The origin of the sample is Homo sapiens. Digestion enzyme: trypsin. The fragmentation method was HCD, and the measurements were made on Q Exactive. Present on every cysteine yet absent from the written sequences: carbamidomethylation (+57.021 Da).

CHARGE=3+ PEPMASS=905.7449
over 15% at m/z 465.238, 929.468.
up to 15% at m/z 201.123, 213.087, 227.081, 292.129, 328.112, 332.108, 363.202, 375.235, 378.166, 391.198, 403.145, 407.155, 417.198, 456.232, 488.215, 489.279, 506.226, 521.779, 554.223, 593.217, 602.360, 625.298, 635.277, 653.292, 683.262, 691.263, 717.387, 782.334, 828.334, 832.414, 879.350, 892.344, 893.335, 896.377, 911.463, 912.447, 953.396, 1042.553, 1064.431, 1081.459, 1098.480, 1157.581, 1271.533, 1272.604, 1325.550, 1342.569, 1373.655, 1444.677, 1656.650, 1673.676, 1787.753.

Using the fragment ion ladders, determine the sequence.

In neutral form, the 3+ precursor at m/z 905.7449 has a mass of 2714.213 Da.

y-ion series, C-terminus onward, starting at 19.018 (water plus a proton):
y 375.235: +356.217 = a gap (residues unknown)
y 489.279: +114.044 = N
y 602.360: +113.081 = L/I
y 717.387: +115.027 = D
y 832.414: +115.027 = D
y 929.468: +97.054 = P
y 1042.553: +113.085 = L/I
y 1157.581: +115.028 = D
y 1272.604: +115.023 = D
y 1373.655: +101.051 = T
y 1444.677: +71.022 = A
End of the y ladder to MH+: 1270.54 = a gap (residues unknown)

Start at 1.007 (a proton) and follow the b series from the N-terminus:
b 292.129: +291.122 = a gap that may be Q + Y (this step gives no order)
b 391.198: +99.069 = V
b 506.226: +115.028 = D
b 653.292: +147.066 = F
b 782.334: +129.042 = E
b 896.377: +114.043 = N
b 953.396: +57.019 = G
b 1081.459: +128.063 = Q
b 1271.533: +190.074 = W(+3.99)
b 1342.569: +71.036 = A
b 1673.676: +331.107 = a gap (residues unknown)

Sequence with mass gaps: {291.122}VDFENGQW[Trp->Kynurenin]ATDDLPDDLN{356.217}. Leu and Ile weigh the same, so both are written L.

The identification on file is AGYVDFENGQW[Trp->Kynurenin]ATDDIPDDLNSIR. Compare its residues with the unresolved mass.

- AGY: calculated 291.122, observed 291.122
- SIR: calculated 356.217, observed 356.217
Whole peptide: calculated 2714.210 Da, measured 2714.213.

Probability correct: 90%
Peak labels: 375.235 -> y3, 489.279 -> y4, 602.360 -> y5, 717.387 -> y6, 832.414 -> y7, 929.468 -> y8, 465.238 -> y8(2+), 1042.553 -> y9, 521.779 -> y9(2+), 1157.581 -> y10, 1272.604 -> y11, 1373.655 -> y12, 1444.677 -> y13, 292.129 -> b3, 391.198 -> b4, 506.226 -> b5, 653.292 -> b6, 782.334 -> b7, 896.377 -> b8, 953.396 -> b9, 1081.459 -> b10, 1271.533 -> b11, 1342.569 -> b12, 1673.676 -> b15, 911.463 -> y8-H2O, 912.447 -> y8-NH3, 456.232 -> y8-H2O(2+), 488.215 -> b5-H2O, 635.277 -> b6-H2O, 879.350 -> b8-NH3, 1064.431 -> b10-NH3, 1325.550 -> b12-NH3, 1656.650 -> b15-NH3, 363.202 -> a4, 625.298 -> a6, 201.123 -> internal SI, 213.087 -> internal PD, 328.112 -> internal PDD, 332.108 -> internal TDD, 378.166 -> internal YVD, 403.145 -> internal ATDD